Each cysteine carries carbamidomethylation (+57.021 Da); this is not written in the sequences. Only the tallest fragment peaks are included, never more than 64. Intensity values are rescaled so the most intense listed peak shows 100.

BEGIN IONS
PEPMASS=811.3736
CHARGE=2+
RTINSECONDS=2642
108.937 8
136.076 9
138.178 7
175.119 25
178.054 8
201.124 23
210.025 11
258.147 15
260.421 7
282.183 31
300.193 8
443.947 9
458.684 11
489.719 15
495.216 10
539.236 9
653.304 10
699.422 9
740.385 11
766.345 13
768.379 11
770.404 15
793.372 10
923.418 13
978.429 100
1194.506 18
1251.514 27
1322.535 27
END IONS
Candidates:
- ISVAGSEPDQNYADR, 99%
PTMs: none | Theoretical neutral mass: 1620.7380 Da | Error: -3.3 ppm | Matched intensity: 61% | Bond coverage: 7 of 14 | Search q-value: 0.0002 | Observed mass: 1620.733 Da | Stretches of unproven order: I1-S2, S6-E7, P8-D9, Q10-D14
Fragment annotation: 136.076 -> Y immonium | 175.119 -> y1 | 201.124 -> b2 | 258.147 -> internal SVA | 282.183 -> b3-18 | 300.193 -> b3 | 489.719 -> y8^2 | 766.345 -> y6 | 978.429 -> y8 | 1194.506 -> y10 | 1251.514 -> y11

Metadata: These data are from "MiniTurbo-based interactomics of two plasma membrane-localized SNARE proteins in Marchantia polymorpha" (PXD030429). organism=Marchantia polymorpha. Protein digestion was performed with trypsin. Instrument = Q Exactive; fragmentation = HCD.